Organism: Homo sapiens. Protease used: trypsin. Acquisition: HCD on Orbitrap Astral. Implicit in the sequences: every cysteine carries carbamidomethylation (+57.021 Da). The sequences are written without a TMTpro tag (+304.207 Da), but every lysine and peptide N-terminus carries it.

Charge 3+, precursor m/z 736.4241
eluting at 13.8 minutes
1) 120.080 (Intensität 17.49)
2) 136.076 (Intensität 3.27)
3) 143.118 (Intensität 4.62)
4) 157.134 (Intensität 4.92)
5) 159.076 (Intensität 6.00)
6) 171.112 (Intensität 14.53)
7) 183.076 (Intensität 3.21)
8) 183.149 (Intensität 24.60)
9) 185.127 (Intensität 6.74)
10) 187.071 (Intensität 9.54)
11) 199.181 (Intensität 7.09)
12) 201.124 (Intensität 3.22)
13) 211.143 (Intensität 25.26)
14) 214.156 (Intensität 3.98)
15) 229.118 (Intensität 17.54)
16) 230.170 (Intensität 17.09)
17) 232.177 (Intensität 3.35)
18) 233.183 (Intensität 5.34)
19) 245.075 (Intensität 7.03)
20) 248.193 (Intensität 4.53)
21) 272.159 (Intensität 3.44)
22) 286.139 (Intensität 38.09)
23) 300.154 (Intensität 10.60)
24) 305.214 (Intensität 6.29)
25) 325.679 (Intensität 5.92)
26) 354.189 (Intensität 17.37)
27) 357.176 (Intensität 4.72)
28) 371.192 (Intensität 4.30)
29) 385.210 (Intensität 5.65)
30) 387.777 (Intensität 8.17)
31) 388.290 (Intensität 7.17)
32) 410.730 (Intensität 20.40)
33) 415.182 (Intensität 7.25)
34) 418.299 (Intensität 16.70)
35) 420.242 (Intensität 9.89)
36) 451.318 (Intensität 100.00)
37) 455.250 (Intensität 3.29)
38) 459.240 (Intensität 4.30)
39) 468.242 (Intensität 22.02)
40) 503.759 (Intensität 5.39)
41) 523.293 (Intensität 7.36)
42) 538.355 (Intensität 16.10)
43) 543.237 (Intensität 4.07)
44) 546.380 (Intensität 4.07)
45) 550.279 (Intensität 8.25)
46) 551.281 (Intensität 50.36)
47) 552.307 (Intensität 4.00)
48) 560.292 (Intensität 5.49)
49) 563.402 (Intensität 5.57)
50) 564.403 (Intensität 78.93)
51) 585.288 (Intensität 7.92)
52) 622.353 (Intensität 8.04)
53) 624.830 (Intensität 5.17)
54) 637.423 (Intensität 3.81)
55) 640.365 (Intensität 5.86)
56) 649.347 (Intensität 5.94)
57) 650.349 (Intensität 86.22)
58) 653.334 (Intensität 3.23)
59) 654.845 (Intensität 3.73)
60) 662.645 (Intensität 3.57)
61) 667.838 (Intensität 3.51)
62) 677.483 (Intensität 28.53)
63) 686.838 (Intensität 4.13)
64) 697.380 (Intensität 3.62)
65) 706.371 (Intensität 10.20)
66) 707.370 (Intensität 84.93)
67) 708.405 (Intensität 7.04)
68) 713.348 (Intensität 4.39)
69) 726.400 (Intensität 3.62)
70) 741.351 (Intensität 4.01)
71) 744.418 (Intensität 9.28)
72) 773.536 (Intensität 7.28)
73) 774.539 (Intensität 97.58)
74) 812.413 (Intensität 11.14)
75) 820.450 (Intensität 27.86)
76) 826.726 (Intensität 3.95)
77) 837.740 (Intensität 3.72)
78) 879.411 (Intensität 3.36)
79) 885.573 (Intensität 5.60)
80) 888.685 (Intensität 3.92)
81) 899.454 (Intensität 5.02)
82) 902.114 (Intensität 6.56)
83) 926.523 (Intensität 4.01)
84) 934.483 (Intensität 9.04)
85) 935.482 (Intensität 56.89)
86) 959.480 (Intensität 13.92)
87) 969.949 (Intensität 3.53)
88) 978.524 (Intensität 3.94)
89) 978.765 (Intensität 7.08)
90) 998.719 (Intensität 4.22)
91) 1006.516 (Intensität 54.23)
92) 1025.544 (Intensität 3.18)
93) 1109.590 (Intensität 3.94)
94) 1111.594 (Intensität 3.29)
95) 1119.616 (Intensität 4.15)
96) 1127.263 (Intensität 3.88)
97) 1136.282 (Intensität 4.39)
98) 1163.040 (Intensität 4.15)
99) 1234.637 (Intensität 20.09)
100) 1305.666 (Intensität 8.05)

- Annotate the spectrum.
  y1	451.318
y2	564.403
y3	677.483
y4	774.539
y4^2	387.777
b1	420.242
b2	551.281
b3	650.349
b4	707.370
b5	820.450
b6	935.482
b7	1006.516
b9	1234.637
b10	1305.666
y5-17	885.573
a3	622.353
a7	978.524
internal GL-28	143.118
internal AL-28	157.134
internal DA-28	159.076
internal GL	171.112
internal PL-28	183.149
internal AL	185.127
internal DA	187.071
internal LD-28	201.124
internal PL	211.143
internal LD	229.118
internal GLD	286.139
internal LDA	300.154
internal GLDA	357.176
internal ALDA	371.192
internal VGLD	385.210
internal DALD	415.182
cleaved tag	305.214

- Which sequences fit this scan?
  DMVGLDALDAQPLLK, 0.99

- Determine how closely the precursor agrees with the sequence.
  Computed m/z 736.4249, giving -1.1 ppm error.

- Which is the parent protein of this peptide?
  Angiotensin-converting enzyme (ACE, P12821), residues 587 to 601.

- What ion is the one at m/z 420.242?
  Peak m/z 420.242 -> b1: the first residue (D), charge 1+.